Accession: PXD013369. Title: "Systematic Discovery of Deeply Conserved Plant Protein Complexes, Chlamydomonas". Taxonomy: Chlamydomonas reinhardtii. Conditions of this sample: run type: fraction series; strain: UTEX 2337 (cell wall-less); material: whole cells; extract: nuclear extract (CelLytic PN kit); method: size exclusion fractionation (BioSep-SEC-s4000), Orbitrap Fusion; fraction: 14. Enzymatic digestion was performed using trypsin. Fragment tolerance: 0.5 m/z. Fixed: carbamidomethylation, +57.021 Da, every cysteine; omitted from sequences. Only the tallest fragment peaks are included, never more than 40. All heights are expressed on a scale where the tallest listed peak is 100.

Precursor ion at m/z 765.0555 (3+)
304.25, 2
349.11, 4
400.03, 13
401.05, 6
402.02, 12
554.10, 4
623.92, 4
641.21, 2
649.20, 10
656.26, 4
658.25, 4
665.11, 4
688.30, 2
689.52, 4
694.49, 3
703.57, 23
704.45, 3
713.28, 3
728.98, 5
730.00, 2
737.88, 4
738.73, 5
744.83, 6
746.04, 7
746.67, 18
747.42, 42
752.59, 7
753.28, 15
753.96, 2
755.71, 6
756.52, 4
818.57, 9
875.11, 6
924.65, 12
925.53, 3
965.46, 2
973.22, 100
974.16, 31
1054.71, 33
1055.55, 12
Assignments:
mz,ion
973.22,y17^2
747.42,b13^2
1054.71,y18^2
703.57,y18^3
924.65,y16^2
649.20,y17^3
818.57,y14^2
875.11,y15^2
744.83,y13^2
349.11,b3
658.25,b6
Plausible peptides:
1. ANYPVLFAELYDPDKPLGDR (highly likely, 90%)
Mods: none; Elemental formula: C106H157N25O32; Calculated monoisotopic mass: 2292.1426 Da; Share of listed intensity explained: 56%; Bonds covered: 7 of 19; Measured neutral mass: 2292.145 Da; Order not shown by the fragments: A1-N2, A8-P13, D14-R20